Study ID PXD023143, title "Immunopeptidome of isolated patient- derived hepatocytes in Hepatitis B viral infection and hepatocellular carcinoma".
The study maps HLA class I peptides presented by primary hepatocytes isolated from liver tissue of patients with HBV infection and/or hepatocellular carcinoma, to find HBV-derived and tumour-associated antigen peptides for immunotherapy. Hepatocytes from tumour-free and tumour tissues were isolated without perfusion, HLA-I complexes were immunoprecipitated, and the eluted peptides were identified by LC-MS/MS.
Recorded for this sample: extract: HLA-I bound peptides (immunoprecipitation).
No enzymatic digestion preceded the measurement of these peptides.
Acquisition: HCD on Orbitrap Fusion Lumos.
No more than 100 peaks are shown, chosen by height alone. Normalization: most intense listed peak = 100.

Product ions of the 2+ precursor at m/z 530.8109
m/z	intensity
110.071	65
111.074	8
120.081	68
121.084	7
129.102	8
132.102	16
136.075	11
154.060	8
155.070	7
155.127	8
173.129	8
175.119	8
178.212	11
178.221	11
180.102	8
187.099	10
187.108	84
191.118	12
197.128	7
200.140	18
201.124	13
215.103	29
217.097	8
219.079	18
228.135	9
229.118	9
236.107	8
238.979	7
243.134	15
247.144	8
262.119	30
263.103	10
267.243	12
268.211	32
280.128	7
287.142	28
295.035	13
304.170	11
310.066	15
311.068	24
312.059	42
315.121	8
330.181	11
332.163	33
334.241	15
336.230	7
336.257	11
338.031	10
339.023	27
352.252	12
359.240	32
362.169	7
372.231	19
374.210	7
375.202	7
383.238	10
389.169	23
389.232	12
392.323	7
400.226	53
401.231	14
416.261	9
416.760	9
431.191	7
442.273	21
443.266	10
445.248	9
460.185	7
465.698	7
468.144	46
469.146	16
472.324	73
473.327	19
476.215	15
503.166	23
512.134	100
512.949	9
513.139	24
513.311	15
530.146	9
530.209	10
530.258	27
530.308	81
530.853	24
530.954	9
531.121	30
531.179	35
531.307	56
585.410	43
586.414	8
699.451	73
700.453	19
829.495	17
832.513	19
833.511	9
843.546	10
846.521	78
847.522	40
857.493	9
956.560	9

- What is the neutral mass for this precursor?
  The m/z less the proton mass (1.00728), all multiplied by 2, is 1059.607 Da.

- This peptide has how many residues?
  Peptide length = 9 residues.

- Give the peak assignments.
  175.119  y1 +R
359.240  y3 +LA
472.324  y4 +I
585.410  y5 +I
699.451  y6 +N
846.521  y7 +F
215.103  b2 +DV
362.169  b3 +F
476.215  b4 +N
829.495  y7-NH3
187.108  a2
375.202  int FNI
120.081  imm F
121.084  imm F iso1
473.327  y4 iso1
586.414  y5 iso1
700.453  y6 iso1
847.522  y7 iso1

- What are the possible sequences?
  DVFNIILAR (very high)

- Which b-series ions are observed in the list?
  b2, b3 and b4.

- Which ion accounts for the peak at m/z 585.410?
  m/z 585.410 corresponds to y5, i.e. the last 5 residues (IILAR), charge 1+.

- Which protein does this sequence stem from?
  Intermembrane lipid transfer protein VPS13C (VPS13C, Q709C8), residues 437 to 445.